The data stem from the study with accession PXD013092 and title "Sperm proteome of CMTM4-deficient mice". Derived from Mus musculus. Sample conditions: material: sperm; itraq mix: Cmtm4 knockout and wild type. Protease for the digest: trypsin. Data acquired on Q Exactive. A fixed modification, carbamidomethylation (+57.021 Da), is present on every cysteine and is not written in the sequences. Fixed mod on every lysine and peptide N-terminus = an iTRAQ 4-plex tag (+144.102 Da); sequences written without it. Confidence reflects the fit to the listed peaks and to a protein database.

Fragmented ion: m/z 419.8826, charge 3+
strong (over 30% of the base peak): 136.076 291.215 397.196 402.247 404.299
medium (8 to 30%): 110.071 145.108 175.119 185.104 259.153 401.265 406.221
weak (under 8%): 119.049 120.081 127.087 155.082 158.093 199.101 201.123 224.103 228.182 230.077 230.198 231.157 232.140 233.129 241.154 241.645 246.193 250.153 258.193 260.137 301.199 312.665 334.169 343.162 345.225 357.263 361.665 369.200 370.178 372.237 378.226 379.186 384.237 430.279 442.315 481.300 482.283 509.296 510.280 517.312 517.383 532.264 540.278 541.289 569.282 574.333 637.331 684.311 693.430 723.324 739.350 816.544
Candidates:
* NFYDGPEK (0.98)
Modified residues: only the fixed ones | Chemical formula: C52[13C]6H84N12[15N]2O17 | Monoisotopic mass: 1256.6281 Da | Matched intensity: 58% | Bonds covered: 6 of 7 | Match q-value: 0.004 | Measured neutral mass: 1256.626 Da | Order not shown by the fragments: P6-E7
Ion assignments:
F immonium: 120.081
internal GP-CO: 127.087
Y immonium: 136.076
intact tag: 145.108
internal GP: 155.082
a1+: 231.157
y3-H2O++: 250.153
b1+: 259.153
y1+: 291.215
a2+: 378.226
y2-H2O+: 402.247
b2+: 406.221
y3+: 517.312
a3+: 541.289
b3+: 569.282
y4+: 574.333
b4+: 684.311
b5-H2O+: 723.324